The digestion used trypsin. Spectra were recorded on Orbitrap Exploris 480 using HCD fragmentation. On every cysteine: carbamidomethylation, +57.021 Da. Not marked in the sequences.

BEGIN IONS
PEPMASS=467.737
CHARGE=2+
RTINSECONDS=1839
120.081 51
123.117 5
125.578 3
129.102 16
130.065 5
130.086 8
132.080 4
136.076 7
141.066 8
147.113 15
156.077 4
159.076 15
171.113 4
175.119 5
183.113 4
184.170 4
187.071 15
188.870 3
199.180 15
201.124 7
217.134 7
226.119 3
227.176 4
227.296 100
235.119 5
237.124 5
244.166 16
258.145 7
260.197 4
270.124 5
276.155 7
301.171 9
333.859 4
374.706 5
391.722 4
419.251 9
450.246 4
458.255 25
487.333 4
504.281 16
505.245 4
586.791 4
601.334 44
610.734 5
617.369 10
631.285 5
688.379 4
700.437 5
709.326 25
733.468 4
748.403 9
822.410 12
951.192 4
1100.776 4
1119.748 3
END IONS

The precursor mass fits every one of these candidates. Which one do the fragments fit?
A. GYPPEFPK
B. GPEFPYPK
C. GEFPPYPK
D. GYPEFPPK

GEFPPYPK, listed as C.

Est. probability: 99%
Peak assignments:
120.081  Imm-F
129.102  y1-H2O
130.086  y1-NH3
136.076  Imm-Y
147.113  y1
159.076  a2
187.071  b2
244.166  y2
301.171  y5 2+
374.706  y6 2+
504.281  y4
505.245  int(FPPY)
601.334  y5
748.403  y6